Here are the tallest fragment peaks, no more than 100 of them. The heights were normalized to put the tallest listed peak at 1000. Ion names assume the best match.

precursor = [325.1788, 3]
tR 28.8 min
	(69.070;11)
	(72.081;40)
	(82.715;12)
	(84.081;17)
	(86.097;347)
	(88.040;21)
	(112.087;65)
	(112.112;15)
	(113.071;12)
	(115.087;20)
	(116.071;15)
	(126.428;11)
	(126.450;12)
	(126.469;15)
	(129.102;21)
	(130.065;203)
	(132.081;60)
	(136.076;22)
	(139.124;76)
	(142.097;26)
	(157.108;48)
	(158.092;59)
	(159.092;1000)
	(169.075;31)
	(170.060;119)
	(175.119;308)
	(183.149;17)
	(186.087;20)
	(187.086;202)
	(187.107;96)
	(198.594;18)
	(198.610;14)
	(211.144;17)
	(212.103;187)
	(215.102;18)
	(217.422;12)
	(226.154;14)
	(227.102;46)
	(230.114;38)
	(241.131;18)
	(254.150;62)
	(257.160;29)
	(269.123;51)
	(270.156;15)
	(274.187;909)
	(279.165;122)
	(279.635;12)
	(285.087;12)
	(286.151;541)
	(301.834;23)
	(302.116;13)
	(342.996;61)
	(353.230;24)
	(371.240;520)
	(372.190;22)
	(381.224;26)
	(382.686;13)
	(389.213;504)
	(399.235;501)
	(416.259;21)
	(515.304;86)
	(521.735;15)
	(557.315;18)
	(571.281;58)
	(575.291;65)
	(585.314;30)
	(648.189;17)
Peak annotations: y1 +R at 175.12, y2 +V at 274.19, y3 +D at 389.21, y4 +W at 575.29, b2 +RE at 286.15, b3 +L at 399.24, b4 +W at 585.31, y1-H2O at 157.11, y1-NH3 at 158.09, y2-NH3 at 257.16, y3-NH3 at 372.19, y4-NH3²⁺ at 279.64, b2-NH3 at 269.12, b3-H2O at 381.22, a3 at 371.24, int. DV-CO at 187.11, int. DV at 215.10, int. WD at 302.12, imm(V) at 72.08, imm(L/I) at 86.10, imm(D) at 88.04, imm(R-NH3) at 112.09, imm(W) at 159.09
ID: RELWDVR
Assignment confidence: 99%
Mods: none
Elemental formula: C43H68N14O12
Monoisotopic mass: 972.5141 Da
Precursor error: +0.5 ppm
Backbone bonds with an ion: 5 of 6
Protein: protein-histidine N-methyltransferase (SMACR_00233, A0A8S9A5N7)
Protein positions: 89-95
Species: Sordaria macrospora
Neutral mass: 972.515 Da
Order taken from the database: R1-E2

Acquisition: Biological source: Sordaria macrospora. Conditions of this sample: strain: R19027 (wild type); genotype: wild type; genome: PRJNA391581; material: mycelium; time: 7 days; medium: BMM liquid medium; method: trypsin digestion, pH 8. The protein sample was treated with trypsin for digestion.